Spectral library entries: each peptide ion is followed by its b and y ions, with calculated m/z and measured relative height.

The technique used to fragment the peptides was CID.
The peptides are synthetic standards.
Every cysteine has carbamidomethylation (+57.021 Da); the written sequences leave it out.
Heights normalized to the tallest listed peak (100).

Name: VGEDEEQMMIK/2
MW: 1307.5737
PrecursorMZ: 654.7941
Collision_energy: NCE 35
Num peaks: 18
260.197 30 y2
286.140 16 b3
391.237 53 y3
401.167 30 b4
512.228 18 y8^2
522.278 72 y4
530.209 19 b5
576.749 22 y9^2
605.260 34 y10^2
779.379 93 y6
787.310 19 b7
908.422 76 y7
918.351 27 b8
1023.449 100 y8
1049.391 38 b9
1152.491 22 y9
1162.475 59 b10
1209.513 59 y10

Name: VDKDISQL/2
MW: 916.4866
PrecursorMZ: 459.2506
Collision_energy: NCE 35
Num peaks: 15
132.102 5 y1
215.103 32 b2
229.616 5 b4^2
260.160 14 y2
329.674 17 b6^2
343.198 8 b3
347.193 67 y3
393.703 64 b7^2
409.716 3 y7^2
571.309 100 b5
575.304 9 y5
658.341 36 b6
703.398 71 y6
786.399 89 b7
818.425 28 y7

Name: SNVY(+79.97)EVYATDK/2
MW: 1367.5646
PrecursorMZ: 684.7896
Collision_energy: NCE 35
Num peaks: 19
202.082 10 b2
262.140 16 y2
301.151 12 b3
363.187 23 y3
434.225 46 y4
544.180 16 b4
584.252 100 y9^2
597.288 79 y5
641.274 11 y10^2
673.223 15 b5
696.356 22 y6
772.291 33 b6
825.399 40 y7
935.355 24 b7
1006.392 18 b8
1068.429 99 y8
1107.439 17 b9
1167.497 37 y9
1222.466 6 b10

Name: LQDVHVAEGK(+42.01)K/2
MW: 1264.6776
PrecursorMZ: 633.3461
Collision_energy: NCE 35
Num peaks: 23
242.150 17 b2
317.218 2 y2
357.177 43 b3
374.240 37 y3
405.727 9 y7^2
455.261 8 y8^2
456.245 12 b4
503.282 22 y4
512.775 38 y9^2
560.293 5 b10^2
574.320 75 y5
576.804 26 y10^2
593.304 28 b5
673.388 46 y6
692.373 41 b6
763.410 15 b7
810.447 100 y7
892.452 34 b8
909.515 32 y8
949.474 4 b9
1024.542 87 y9
1119.579 26 b10
1152.601 1 y10

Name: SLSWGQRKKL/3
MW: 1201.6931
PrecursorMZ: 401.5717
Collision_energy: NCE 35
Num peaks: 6
201.123 7 b2
365.240 2 y6^2
458.280 6 y7^2
501.796 100 y8^2
536.307 2 b9^2
558.338 2 y9^2

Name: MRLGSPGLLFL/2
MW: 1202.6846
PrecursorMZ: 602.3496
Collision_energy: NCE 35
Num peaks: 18
279.170 24 y2
288.149 2 b2
392.254 5 y3
401.233 1 b3
406.726 2 b8^2
458.254 3 b4
463.268 21 b9^2
505.338 1 y4
536.802 100 b10^2
545.286 22 b5
562.360 2 y5
659.413 16 y6
699.361 2 b7
746.445 2 y7
812.445 18 b8
916.550 3 y9
925.529 48 b9
1072.597 4 b10

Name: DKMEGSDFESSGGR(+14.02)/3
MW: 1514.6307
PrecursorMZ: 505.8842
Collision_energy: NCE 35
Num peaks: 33
189.135 5 y1
195.608 2 y4^2
239.124 12 y5^2
244.129 5 b2
246.156 11 y2
252.610 1 b4^2
281.121 3 b5^2
303.178 52 y3
324.637 2 b6^2
375.170 6 b3
377.180 11 y7^2
382.150 5 b7^2
390.210 35 y4
434.693 12 y8^2
455.684 27 b8^2
477.242 100 y5
478.209 30 y9^2
504.212 2 b4
520.206 60 b9^2
561.234 4 b5
563.721 31 b10^2
571.241 5 y11^2
606.284 16 y6
607.237 27 b11^2
635.748 10 b12^2
636.762 19 y12^2
648.266 8 b6
664.259 5 b13^2
700.809 2 y13^2
753.353 3 y7
763.293 19 b7
910.361 10 b8
1039.404 6 b9